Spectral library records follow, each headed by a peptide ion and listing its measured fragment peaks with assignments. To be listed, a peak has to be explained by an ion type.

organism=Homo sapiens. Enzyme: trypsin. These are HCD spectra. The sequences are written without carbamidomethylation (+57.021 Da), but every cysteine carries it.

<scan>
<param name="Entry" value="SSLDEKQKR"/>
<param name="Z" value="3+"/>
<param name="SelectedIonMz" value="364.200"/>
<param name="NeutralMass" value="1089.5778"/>
<m_z>84.045 84.081 86.097 88.040 101.071 102.055 112.087 147.076 157.108 173.128 175.071 175.119 183.112 201.123 229.118 270.143 303.213 335.703 344.707 358.196 393.217 402.221 414.246 431.271 449.758 450.253 458.763 493.276 502.279 559.365 688.407 803.439</m_z>
<height>12 47 35 2 4 28 22 54 3 30 26 43 3 9 10 3 14 29 46 4 5 79 3 18 5 3 100 8 72 14 13 17</height>
<ann>"imm. E-H2O" "imm. K-NH3" "imm. L/I" "imm. D" "imm. Q" "imm. E" "imm. R-NH3" "a2" "y1-H2O" "int SL-CO" "b2" "y1" "int SL-H2O" "int SL" "int LD" "b3-H2O" "y2" "y5-H2O 2+" "y5 2+" "p-H2O 3+" "y6-H2O 2+" "y6 2+" "y3-NH3" "y3" "y7-H2O 2+" "y7-NH3 2+" "y7 2+" "y8-H2O 2+" "y8 2+" "y4" "y5" "y6"</ann>
</scan>
Chance of being right: 99%

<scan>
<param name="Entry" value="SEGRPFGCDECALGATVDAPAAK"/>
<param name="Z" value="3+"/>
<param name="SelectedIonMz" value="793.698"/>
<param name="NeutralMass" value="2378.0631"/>
<m_z>102.055 120.081 130.086 133.043 147.112 171.113 189.087 217.082 218.150 245.077 289.187 386.240 430.205 457.277 572.303 577.208 671.373 674.325 772.420 843.459 882.466 900.478 1006.404 1013.565 1084.599 1135.448 1366.513</m_z>
<height>10 5 4 11 3 3 4 4 4 3 3 39 9 16 28 3 27 6 41 21 6 100 6 28 6 12 13</height>
<ann>"imm. E" "imm. F" "y1-NH3" "imm. C(cam)" "y1" "int LG" "a2" "b2" "y2" "int DE" "y3" "y4" "b4" "y5" "y6" "int PFGCD" "y7" "b6" "y8" "y9" "y10-H2O" "y10" "b9" "y11" "y12" "b10" "b12"</ann>
</scan>
Chance of being right: 99%

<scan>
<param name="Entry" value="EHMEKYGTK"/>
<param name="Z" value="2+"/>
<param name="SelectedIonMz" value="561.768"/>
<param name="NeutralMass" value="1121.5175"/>
<m_z>102.055 104.053 110.072 129.102 130.086 136.076 147.113 239.112 248.159 249.098 267.108 305.181 380.134 468.247 479.710 497.245 552.763 707.369 725.382 856.418</m_z>
<height>16 6 64 99 27 19 33 10 9 100 50 23 19 33 8 26 24 8 22 57</height>
<ann>"a1" "imm. M" "imm. H" "y1-H2O" "y1-NH3" "imm. Y" "y1" "a2" "y2" "b2-H2O" "b2" "y3" "b3-H2O" "y4" "b8-H2O 2+" "y8 2+" "p-H2O 2+" "y6-H2O" "y6" "y7"</ann>
</scan>
Chance of being right: 99%

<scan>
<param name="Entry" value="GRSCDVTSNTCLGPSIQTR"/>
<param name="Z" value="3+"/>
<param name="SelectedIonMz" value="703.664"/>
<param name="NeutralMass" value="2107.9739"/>
<m_z>101.071 127.087 133.043 155.081 157.097 158.092 167.081 171.076 175.119 185.092 189.087 197.103 198.087 202.082 216.098 224.102 242.112 259.140 262.085 276.166 285.119 303.129 331.143 351.201 363.096 387.200 388.670 404.225 517.309 530.727 539.734 576.219 604.341 675.286 684.371 701.393 740.407 741.392 748.338 758.417 776.334 835.371 845.356 863.366 871.499 949.411 977.410 1031.531 1050.462 1060.445 1078.459 1132.581 1210.490 1238.489</m_z>
<height>3 7 17 6 3 4 3 7 16 5 3 3 4 6 7 3 5 3 6 7 7 5 3 11 3 4 6 13 10 7 8 40 22 21 4 58 3 8 4 100 17 5 7 11 34 3 14 13 6 5 4 3 4 3</height>
<ann>"imm. Q" "int GP-CO" "imm. C(cam)" "int GP" "int PS-CO" "y1-NH3" "int PS-H2O" "int TS-H2O" "y1" "int PS" "int TS" "b2-NH3" "int NT-H2O" "int SN" "int NT" "int GPS-H2O" "int GPS" "y2-NH3" "int TC" "y2" "int TSN-H2O" "int TSN" "int CLG" "y6 2+" "int SCD" "y3-NH3" "b7 2+" "y3" "y4" "b10-H2O 2+" "b10 2+" "b5" "y5" "b6" "y6-NH3" "y6" "y7-H2O" "y7-NH3" "a7" "y7" "b7" "a8" "b8-H2O" "b8" "y8" "a9" "b9" "y9" "a10" "b10-H2O" "b10" "y10" "a11" "b11"</ann>
</scan>
Chance of being right: 99%

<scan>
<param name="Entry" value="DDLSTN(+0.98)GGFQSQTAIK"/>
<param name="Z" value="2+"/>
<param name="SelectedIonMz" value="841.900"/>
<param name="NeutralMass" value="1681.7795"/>
<m_z>101.071 120.081 129.102 130.086 147.113 173.128 185.128 201.123 231.061 326.137 344.145 413.163 431.179 432.282 514.211 647.374 661.310 775.427 922.498 1134.535 1151.555 1252.616 1339.640</m_z>
<height>17 51 81 42 100 16 21 23 55 12 63 19 22 15 14 22 11 49 20 13 79 42 52</height>
<ann>"imm. Q" "imm. F" "y1-H2O" "y1-NH3" "y1" "int LS-CO" "int AI" "int LS" "b2" "b3-H2O" "b3" "b4-H2O" "b4" "y4" "b5-H2O" "y6" "y13-H2O 2+" "y7" "y8" "y11-NH3" "y11" "y12" "y13"</ann>
</scan>
Chance of being right: 99%